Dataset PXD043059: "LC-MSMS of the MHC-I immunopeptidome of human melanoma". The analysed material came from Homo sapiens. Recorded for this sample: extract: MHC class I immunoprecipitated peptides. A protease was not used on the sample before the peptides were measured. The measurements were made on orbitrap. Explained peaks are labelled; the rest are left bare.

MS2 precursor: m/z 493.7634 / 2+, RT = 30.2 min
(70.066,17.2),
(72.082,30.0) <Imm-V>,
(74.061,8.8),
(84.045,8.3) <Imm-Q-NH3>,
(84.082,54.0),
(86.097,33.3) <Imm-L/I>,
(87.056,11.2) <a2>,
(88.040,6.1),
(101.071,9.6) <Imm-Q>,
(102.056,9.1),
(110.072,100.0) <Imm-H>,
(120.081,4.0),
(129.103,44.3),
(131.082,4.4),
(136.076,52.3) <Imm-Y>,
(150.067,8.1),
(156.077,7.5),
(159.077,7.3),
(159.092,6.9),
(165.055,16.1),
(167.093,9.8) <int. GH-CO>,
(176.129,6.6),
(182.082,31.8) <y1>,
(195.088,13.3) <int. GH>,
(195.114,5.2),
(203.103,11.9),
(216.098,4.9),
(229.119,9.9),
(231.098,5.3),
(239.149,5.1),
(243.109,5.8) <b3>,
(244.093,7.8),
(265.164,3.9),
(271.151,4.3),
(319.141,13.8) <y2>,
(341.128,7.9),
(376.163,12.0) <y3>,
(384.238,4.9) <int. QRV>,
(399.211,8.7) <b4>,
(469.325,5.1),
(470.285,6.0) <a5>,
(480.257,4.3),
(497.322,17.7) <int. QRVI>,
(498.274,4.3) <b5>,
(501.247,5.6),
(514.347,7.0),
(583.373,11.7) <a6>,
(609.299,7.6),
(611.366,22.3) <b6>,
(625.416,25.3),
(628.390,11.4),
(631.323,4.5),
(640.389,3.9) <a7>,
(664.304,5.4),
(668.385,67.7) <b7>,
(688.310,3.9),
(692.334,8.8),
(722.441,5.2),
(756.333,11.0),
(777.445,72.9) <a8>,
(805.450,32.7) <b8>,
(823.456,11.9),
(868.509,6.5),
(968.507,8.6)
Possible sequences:
1) GGQRVIGHY - 0.99
PTMs: none | Calculated monoisotopic mass: 985.5094 Da | Mass error: +2.9 ppm | Explained intensity: 59% | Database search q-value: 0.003 | From protein: Acyl-CoA 6-desaturase (FADS2, O95864) | Location: 55-63 | Taxon: Homo sapiens | Measured neutral mass: 985.512 Da